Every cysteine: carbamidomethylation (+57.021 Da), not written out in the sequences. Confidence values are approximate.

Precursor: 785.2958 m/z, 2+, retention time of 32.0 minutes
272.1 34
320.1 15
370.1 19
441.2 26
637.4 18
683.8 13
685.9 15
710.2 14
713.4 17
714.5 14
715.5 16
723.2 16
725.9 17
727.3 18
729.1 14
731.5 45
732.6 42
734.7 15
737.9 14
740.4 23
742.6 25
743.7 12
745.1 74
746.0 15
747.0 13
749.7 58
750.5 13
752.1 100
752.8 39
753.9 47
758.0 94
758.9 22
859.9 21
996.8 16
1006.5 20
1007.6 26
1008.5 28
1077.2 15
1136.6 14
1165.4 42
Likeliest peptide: no reliable match
Measured neutral mass: 1568.577 Da

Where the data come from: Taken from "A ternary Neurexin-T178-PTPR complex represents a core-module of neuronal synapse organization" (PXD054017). Species listed for the study: Mus musculus and Rattus norvegicus. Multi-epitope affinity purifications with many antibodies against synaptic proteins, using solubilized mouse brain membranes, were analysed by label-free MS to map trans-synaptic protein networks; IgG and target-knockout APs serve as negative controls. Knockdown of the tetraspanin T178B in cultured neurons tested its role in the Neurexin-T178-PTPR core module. Experimental condition: material: brain membrane fraction; treatment: affinity purification with anti-RTN4R; method: Orbitrap Elite, CID top10. The protease used was trypsin. Fragment m/z values are accurate only to about 0.5.